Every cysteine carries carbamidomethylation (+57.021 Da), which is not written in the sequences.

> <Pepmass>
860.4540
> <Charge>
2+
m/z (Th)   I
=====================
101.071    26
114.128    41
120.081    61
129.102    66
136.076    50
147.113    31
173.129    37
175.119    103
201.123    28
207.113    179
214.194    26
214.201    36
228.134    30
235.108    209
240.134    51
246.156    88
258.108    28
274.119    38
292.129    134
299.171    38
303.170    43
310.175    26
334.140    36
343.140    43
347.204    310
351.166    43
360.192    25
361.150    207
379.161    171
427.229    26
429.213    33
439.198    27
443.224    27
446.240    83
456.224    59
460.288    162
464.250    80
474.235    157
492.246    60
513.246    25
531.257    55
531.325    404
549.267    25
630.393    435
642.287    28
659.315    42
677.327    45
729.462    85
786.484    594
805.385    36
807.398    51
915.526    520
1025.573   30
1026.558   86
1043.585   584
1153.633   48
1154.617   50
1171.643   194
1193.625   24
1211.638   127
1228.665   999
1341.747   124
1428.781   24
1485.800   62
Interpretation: SFGSLGQQEGVVALTAR - confident, 99%
Mods: none
Mass error: -1.0 ppm
Bond coverage: 15 of 16
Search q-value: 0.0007
What each peak is: 101.071: Imm-Q, 120.081: Imm-F, 173.129: SL-CO internal, 175.119: y1, 201.123: SL internal, 207.113: a2, 235.108: b2, 246.156: y2, 258.108: QE internal, 274.119: b3-H2O, 292.129: b3, 299.171: LGQ internal, 347.204: y3, 351.166: a4, 361.150: b4-H2O, 379.161: b4, 427.229: LGQQ internal, 460.288: y4, 464.250: a5, 474.235: b5-H2O, 492.246: b5, 531.257: b6-H2O, 531.325: y5, 549.267: b6, 630.393: y6, 659.315: b7-H2O, 677.327: b7, 729.462: y7, 786.484: y8, 805.385: b8, 915.526: y9, 1025.573: y10-H2O, 1026.558: y10-NH3, 1043.585: y10, 1153.633: y11-H2O, 1154.617: y11-NH3, 1171.643: y11, 1211.638: y12-NH3, 1228.665: y12, 1341.747: y13, 1428.781: y14, 1485.800: y15

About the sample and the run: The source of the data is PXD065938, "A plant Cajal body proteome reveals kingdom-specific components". Sample organism: Nicotiana benthamiana. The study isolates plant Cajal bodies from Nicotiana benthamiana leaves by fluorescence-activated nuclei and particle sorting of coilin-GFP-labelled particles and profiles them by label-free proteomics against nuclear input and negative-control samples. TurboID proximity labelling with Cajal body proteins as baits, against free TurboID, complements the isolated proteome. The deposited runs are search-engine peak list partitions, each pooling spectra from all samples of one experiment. Experimental condition: material: leaf; extract: streptavidin-enriched biotinylated proteins; treatment: biotin labelling; method: Q Exactive HF, top7; pooled peak list. Digest: trypsin. Peaks come from MaxQuant's processed lists, in which most multiply charged fragments are given as 1+.